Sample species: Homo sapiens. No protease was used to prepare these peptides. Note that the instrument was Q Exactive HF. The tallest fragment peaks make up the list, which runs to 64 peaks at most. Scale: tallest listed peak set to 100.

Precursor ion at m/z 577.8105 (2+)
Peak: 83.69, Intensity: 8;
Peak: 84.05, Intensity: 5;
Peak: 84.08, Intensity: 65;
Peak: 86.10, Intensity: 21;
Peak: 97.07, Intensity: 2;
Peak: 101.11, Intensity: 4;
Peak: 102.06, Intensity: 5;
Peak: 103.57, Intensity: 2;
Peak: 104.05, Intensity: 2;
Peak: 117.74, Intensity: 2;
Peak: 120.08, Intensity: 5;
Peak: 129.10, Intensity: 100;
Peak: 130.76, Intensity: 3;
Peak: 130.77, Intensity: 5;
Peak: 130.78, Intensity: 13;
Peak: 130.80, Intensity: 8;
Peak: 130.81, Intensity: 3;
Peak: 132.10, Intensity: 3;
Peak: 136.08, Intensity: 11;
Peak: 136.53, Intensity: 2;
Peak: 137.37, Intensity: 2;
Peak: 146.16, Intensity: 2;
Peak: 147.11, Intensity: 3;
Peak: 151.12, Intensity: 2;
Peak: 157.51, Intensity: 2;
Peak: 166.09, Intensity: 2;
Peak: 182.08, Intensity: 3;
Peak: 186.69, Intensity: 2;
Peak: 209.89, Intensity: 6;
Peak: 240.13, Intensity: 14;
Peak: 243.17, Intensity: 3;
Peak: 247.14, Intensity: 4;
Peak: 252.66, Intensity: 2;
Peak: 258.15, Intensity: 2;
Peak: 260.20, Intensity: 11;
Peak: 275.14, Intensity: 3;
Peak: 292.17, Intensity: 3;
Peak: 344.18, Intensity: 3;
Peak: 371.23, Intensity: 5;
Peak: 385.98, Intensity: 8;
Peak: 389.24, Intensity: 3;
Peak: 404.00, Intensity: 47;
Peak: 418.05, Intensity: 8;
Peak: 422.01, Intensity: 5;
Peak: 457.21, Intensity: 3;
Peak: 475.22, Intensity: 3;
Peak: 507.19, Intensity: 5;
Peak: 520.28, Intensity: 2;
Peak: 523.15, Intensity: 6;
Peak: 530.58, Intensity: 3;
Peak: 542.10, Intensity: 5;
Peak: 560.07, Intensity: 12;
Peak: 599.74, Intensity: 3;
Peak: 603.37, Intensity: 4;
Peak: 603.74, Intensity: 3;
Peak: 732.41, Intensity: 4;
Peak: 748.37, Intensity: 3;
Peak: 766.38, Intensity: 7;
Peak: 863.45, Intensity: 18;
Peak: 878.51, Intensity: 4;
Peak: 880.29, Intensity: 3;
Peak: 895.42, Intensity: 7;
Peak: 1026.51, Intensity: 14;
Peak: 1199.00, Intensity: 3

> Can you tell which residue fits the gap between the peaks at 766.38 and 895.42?
Measured gap 129.04 versus residue mass 129.04: a match to glutamate (E).

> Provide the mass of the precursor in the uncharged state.
Applying (m/z − 1.00728) × 2 yields 1153.606 Da.

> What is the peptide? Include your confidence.
1. KYMETIEKL	firm, 99%

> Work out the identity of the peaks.
imm(E-H2O) 84.05, imm(K-NH3) 84.08, imm(L/I) 86.10, a1+ 101.11, imm(E) 102.06, imm(M) 104.05, y1+ 132.10, imm(Y) 136.08, y2-NH3+ 243.17, y2+ 260.20, b2-NH3+ 275.14, b2+ 292.17, internal ETI 344.18, y3-H2O+ 371.23, y3+ 389.24, internal METI 475.22, y5+ 603.37, y6+ 732.41, b6-H2O+ 748.37, b6+ 766.38, y7+ 863.45, b7+ 895.42, y8+ 1026.51